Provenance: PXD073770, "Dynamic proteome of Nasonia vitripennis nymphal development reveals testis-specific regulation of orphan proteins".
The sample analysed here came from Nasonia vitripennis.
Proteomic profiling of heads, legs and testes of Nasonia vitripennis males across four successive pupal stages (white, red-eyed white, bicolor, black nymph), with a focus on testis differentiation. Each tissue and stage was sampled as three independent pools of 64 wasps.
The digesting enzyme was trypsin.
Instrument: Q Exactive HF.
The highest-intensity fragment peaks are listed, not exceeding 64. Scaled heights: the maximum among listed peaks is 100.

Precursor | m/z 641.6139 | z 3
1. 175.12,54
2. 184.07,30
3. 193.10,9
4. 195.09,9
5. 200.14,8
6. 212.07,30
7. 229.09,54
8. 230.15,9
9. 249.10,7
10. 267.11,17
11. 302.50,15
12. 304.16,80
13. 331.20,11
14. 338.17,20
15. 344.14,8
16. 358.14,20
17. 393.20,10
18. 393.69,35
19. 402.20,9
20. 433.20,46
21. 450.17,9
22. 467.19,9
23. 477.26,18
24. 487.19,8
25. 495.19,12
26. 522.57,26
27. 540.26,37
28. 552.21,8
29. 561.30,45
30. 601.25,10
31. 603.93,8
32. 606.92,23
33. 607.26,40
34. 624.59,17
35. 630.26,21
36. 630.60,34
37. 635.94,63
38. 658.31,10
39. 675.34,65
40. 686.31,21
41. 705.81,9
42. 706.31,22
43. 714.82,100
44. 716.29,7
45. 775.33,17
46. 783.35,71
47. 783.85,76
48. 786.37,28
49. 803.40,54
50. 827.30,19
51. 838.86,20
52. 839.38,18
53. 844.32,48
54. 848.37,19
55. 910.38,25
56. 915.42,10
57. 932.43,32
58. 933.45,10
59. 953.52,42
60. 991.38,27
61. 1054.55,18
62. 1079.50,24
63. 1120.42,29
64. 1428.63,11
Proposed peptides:
- NNEHGYEFEQNKEER [0.99]
Mods: none | Calculated mass: 1921.8191 Da | Share of listed intensity explained: 74% | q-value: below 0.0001 | From protein: PPM-type phosphatase domain-containing protein (A0A7M7G8C3) | Precursor neutral mass: 1921.820 Da | Order not shown by the fragments: Y6-E7
Assigned peaks: y1 = 175.12 | internal HG = 195.09 | b2-NH3 = 212.07 | b2 = 229.09 | internal EH-H2O = 249.10 | internal EH = 267.11 | y2 = 304.16 | y5++ = 338.17 | b3 = 358.14 | y6-H2O++ = 393.20 | y6-NH3++ = 393.69 | y6++ = 402.20 | y3 = 433.20 | b8-H2O++ = 487.19 | b4 = 495.19 | y12+++ = 522.57 | y8++ = 540.26 | b5 = 552.21 | y4 = 561.30 | prec-NH3+++ = 635.94 | y5-NH3 = 658.31 | y5 = 675.34 | y10++ = 686.31 | y11-H2O++ = 705.81 | y11-NH3++ = 706.31 | y11++ = 714.82 | y12++ = 783.35 | y12++ isotope = 783.85 | y6-NH3 = 786.37 | y6 = 803.40 | b7-NH3 = 827.30 | y13-H2O++ = 838.86 | b7 = 844.32 | y7-NH3 = 915.42 | y7 = 932.43 | b8 = 991.38 | y8 = 1079.50 | b9 = 1120.42 | y11 = 1428.63